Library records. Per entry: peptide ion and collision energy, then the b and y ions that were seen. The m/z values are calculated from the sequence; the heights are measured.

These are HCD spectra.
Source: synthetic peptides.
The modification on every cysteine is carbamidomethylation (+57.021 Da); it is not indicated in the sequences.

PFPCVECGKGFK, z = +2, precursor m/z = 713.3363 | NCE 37
-----
147.1128 / 37% <y1>
245.1284 / 55% <b2>
294.1812 / 17% <y2>
342.1812 / 3% <b3>
351.2027 / 43% <y3>
479.2976 / 20% <y4>
536.3191 / 48% <y5>
542.7493 / 23% <y9(2+)>
591.2758 / 96% <y10(2+)>
601.2803 / 3% <b5>
664.8099 / 5% <y11(2+)>
696.3497 / 71% <y6>
825.3923 / 76% <y7>
924.4608 / 79% <y8>
1084.4915 / 83% <y9>
1181.5442 / 100% <y10>
1328.6125 / 3% <y11>
-----

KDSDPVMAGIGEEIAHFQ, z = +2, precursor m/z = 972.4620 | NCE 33
-----
147.0764 / 71% <y1>
244.1292 / 41% <b2>
294.1448 / 60% <y2>
331.1612 / 19% <b3>
431.2037 / 89% <y3>
446.1881 / 100% <b4>
502.2408 / 26% <y4>
615.3250 / 15% <y5>
642.3093 / 24% <b6>
744.3675 / 11% <y6>
773.3498 / 15% <b7>
807.3851 / 13% <y15(2+)>
844.3869 / 13% <b8>
873.4101 / 7% <y7>
901.4084 / 9% <b9>
930.4316 / 6% <y8>
-----

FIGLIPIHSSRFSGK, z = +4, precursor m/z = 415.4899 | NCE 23
-----
147.1128 / 2% <y1>
261.1598 / 7% <b2>
302.4911 / 1% <y8(3+)>
318.1812 / 1% <b3>
372.5367 / 10% <y10(3+)>
384.7036 / 1% <y7(2+)>
410.2314 / 10% <y11(3+)>
453.2330 / 11% <y8(2+)>
466.9333 / 13% <y13(3+)>
504.6279 / 2% <y14(3+)>
504.9489 / 2% <b14(3+)>
509.7751 / 3% <y9(2+)>
544.3494 / 1% <b5>
558.3015 / 100% <y10(2+)>
594.3358 / 1% <y5>
614.8435 / 18% <y11(2+)>
671.3855 / 1% <y12(2+)>
681.3679 / 1% <y6>
699.8962 / 6% <y13(2+)>
768.3999 / 2% <y7>
905.4588 / 2% <y8>
-----